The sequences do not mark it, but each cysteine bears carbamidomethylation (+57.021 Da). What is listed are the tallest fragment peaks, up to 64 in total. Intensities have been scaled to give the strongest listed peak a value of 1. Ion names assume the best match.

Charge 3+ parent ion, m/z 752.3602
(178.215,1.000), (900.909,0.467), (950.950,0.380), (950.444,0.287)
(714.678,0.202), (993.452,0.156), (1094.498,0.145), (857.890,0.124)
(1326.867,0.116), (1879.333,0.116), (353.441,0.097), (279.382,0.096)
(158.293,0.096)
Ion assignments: 714.68 -> y16^3+; 900.91 -> y14^2+; 950.44 -> y15^2+; 950.95 -> y15^2+ iso1; 993.45 -> y7; 1094.50 -> y8
Candidates, best first: {"(+42.01)-AK(+114.04)VSELYDVTWEEMRDK": "90%"}
Modified residues: acetylation on the N-terminus and a diglycine remnant of ubiquitin on K2; Share of listed intensity explained: 50%; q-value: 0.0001; Species: Homo sapiens; Order not shown by the fragments: S4-V9, W11-K17

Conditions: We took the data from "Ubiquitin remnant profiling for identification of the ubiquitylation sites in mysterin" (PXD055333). Species sampled: Homo sapiens. Recorded for this sample: strain: HEK293T; material: cells; extract: K-ε-GG ubiquitin remnant peptide enrichment. The enzyme used for digestion was trypsin. Data were collected with HCD fragmentation on Orbitrap Fusion Lumos.